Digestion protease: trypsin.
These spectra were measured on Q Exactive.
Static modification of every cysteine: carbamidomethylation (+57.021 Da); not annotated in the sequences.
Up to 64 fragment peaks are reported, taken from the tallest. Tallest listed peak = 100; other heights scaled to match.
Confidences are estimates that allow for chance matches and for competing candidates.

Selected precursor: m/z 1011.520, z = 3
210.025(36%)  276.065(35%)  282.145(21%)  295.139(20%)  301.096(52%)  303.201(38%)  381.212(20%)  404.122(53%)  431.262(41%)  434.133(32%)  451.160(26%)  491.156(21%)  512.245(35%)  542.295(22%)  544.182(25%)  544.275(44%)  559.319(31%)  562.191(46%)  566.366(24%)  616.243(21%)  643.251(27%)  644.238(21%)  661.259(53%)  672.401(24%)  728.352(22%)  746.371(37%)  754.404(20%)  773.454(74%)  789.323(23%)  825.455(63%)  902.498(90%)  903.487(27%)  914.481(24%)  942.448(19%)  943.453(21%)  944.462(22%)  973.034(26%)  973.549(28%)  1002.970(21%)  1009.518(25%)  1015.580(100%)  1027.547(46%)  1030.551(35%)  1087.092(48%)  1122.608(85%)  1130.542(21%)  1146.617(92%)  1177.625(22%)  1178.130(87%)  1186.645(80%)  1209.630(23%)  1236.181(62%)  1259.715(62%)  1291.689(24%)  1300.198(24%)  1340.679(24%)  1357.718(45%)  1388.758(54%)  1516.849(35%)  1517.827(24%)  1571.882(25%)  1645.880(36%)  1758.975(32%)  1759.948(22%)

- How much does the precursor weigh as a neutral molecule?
  Multiplying (m/z − 1.00728) by 3 gives a neutral mass of 3031.538 Da.

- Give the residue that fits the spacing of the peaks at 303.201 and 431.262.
  A residue mass of 128.059, that of glutamine (Q), matches the observed gap of 128.061.

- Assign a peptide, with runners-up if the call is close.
  * ASCDQVQALDSVLEKELMLETLQQVGK (90%)

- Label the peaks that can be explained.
  1015.580 -> y9, 1146.617 -> y10, 902.498 -> y8, 1178.130 -> y21-NH3²⁺, 1122.608 -> y20²⁺, 1186.645 -> y21²⁺, 773.454 -> y7, 1236.181 -> y22²⁺, 1259.715 -> y11, 1388.758 -> y12, 404.122 -> int. CDQ, 661.259 -> b6, 301.096 -> b3-H2O, 1087.092 -> y19²⁺, 562.191 -> b5, 1357.718 -> y24²⁺, 431.262 -> y4, 303.201 -> y3, 1645.880 -> y14, 276.065 -> int. CD, 1030.551 -> y18²⁺, 1516.849 -> y13, 1758.975 -> y15, 434.133 -> b4, 559.319 -> y5, 643.251 -> b6-H2O, 973.034 -> y17²⁺, 544.182 -> b5-H2O, 672.401 -> y6, 1300.198 -> y23²⁺, 1291.689 -> y23-NH3²⁺, 789.323 -> b7, 1177.625 -> y21-H2O²⁺, 542.295 -> y5-NH3, 1130.542 -> b20²⁺, 491.156 -> int. SCDQ, 644.238 -> b6-NH3